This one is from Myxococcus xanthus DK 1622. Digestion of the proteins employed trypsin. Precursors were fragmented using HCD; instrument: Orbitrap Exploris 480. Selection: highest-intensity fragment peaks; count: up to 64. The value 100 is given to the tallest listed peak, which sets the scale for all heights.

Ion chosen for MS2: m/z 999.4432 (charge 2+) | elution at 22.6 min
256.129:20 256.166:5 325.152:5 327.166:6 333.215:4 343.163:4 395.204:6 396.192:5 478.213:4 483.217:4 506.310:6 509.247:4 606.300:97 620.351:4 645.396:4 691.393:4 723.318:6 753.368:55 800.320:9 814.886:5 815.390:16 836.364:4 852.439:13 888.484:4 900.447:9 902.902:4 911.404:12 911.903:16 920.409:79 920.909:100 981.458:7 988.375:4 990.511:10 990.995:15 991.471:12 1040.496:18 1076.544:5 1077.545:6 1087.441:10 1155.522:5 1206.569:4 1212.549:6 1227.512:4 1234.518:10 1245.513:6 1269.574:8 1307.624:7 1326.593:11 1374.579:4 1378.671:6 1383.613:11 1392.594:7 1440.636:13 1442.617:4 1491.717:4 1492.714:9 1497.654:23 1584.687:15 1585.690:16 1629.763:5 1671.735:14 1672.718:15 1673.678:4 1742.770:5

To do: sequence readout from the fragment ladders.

Charge 2+ and m/z 999.4432 put the neutral mass of the precursor at 1996.872 Da.

y-ion ladder, read starting at the C-terminus, from H2O plus a proton (19.018):
y(n) 395.204: +376.186 = an unassigned stretch
y(n) 509.247: +114.043 = N
y(n) 606.300: +97.053 = P
y(n) 753.368: +147.068 = F
y(n) 852.439: +99.071 = V
y(n) 1040.496: +188.057 = possibly G + M
y(n) 1155.522: +115.026 = D
y(n) 1212.549: +57.027 = G
y(n) 1269.574: +57.025 = G
y(n) 1326.593: +57.019 = G
y(n) 1383.613: +57.020 = G
y(n) 1440.636: +57.023 = G
y(n) 1497.654: +57.018 = G
y(n) 1584.687: +87.033 = S
y(n) 1671.735: +87.048 = S
y(n) 1742.770: +71.035 = A
Delta (MH+ - last y): 255.11 = an unassigned stretch

b series from the N-terminal end, starting value H+ (1.007):
b(n) 256.129: +255.122 = an unassigned stretch
b(n) 327.166: +71.037 = A
b(n) 1245.513: +918.347 = an unassigned stretch
b(n) 1392.594: +147.081 = F

Together the steps give [gap 255.122]ASSGGGGGGD[gap 188.057]VFPN[gap 376.186], with each open stretch written as its mass.

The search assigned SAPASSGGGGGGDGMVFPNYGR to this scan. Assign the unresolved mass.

SAP weighs 255.122, for the gap of 255.122.
GM weighs 188.062, for the gap of 188.057.
YGR weighs 376.186, for the gap of 376.186.
The whole peptide comes to 1996.870 Da, against 1996.872 measured.

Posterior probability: 0.99
Identified fragments:
256.129,b3
327.166,b4
343.163,internal-PASS
395.204,y3
396.192,b5-H2O
483.217,b6-H2O
509.247,y4
606.300,y5
753.368,y6
836.364,y18++
852.439,y7
911.404,y20-H2O++
911.903,y20-NH3++
920.409,y20++
920.909,y20++ 13C
1040.496,y9
1155.522,y10
1212.549,y11
1227.512,b16-H2O
1245.513,b16
1269.574,y12
1326.593,y13
1374.579,b17-H2O
1383.613,y14
1392.594,b17
1440.636,y15
1497.654,y16
1584.687,y17
1585.690,y17 13C
1671.735,y18
1742.770,y19
Likely co-fragmented peptide: VVGIHNATEGMGADLAQSVK, charge 2, m/z 999.01; its peaks: b3 256.166, y3 333.215, b5 506.310, b6 620.351, y6 645.396, b7 691.393, y9 888.484, y11 1076.544, y15 1491.717